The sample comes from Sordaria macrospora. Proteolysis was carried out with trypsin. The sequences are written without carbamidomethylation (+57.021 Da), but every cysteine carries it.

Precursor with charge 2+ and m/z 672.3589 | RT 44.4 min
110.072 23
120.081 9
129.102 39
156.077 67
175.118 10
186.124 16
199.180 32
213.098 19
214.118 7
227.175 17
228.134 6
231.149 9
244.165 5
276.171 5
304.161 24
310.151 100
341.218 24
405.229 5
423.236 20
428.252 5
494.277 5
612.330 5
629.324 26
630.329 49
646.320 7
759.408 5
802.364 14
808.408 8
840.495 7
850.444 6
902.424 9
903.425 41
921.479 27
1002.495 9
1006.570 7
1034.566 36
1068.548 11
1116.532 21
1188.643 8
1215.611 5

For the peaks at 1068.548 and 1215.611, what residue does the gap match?
The gap is 147.063, which matches phenylalanine (F), residue mass 147.068.

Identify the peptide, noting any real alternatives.
KFFAGQEILPGH - 0.99

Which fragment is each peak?
m/z 310.151: y3
m/z 156.077: y1
m/z 1034.566: b9
m/z 199.180: int(IL-CO)
m/z 921.479: b8
m/z 110.072: imm. H
m/z 423.236: b3
m/z 213.098: y2
m/z 227.175: int(IL)
m/z 1068.548: y10
m/z 120.081: imm. F
m/z 808.408: b7
m/z 1188.643: b11
m/z 1006.570: a9
m/z 850.444: y8
m/z 405.229: b3-H2O
m/z 276.171: b2
m/z 494.277: b4
m/z 1215.611: y11

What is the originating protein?
Ferrochelatase (SMACR_00926, A0A8S8ZUQ3), residues 410 to 421.

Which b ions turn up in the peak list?
b2, b3, b4, b7, b8, b9 and b11.

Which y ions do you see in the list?
y1, y2, y3, y8, y10 and y11.